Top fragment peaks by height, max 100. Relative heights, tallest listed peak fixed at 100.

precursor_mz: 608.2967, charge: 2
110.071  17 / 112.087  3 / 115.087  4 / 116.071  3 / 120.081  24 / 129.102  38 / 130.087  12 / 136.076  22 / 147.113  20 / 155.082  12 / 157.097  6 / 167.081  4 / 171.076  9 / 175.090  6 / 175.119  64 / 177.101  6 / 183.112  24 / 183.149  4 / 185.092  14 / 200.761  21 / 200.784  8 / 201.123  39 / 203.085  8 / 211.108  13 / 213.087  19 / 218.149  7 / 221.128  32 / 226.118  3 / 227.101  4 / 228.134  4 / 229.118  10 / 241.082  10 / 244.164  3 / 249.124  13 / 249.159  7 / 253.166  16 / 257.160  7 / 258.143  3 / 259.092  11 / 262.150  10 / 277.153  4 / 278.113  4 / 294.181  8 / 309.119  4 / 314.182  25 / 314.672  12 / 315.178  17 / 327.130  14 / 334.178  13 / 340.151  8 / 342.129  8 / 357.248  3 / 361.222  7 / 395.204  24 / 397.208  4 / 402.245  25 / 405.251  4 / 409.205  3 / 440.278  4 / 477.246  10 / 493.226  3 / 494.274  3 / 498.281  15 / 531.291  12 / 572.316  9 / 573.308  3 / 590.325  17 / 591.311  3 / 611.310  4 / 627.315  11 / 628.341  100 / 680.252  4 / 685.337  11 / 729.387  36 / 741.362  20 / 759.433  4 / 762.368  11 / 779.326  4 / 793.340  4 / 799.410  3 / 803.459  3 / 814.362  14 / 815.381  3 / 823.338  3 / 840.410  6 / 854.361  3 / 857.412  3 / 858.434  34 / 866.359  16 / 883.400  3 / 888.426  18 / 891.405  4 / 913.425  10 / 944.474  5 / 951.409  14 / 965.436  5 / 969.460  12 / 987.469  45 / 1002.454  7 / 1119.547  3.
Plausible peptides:
* EVEETPEGGIR | very strong, 99%
Modifications: none
Precursor error: +0.8 ppm
Source protein: Titin (LOC551259, A0A7M7ML53)
Location: 3914-3924
Neutral mass: 1214.579 Da
Annotated peaks: 112.087 -> imm(R-NH3), 175.119 -> y1, 201.123 -> a2, 211.108 -> b2-H2O, 228.134 -> int GGI, 229.118 -> b2, 314.672 -> y6^2, 340.151 -> b3-H2O, 402.245 -> y4, 531.291 -> y5, 611.310 -> y6-NH3, 628.341 -> y6, 729.387 -> y7, 840.410 -> y8-H2O, 858.434 -> y8, 969.460 -> y9-H2O, 987.469 -> y9

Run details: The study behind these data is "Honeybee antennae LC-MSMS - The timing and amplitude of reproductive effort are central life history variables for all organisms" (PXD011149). Organism: Apis mellifera. Proteins were digested with trypsin. These spectra were measured on Q Exactive.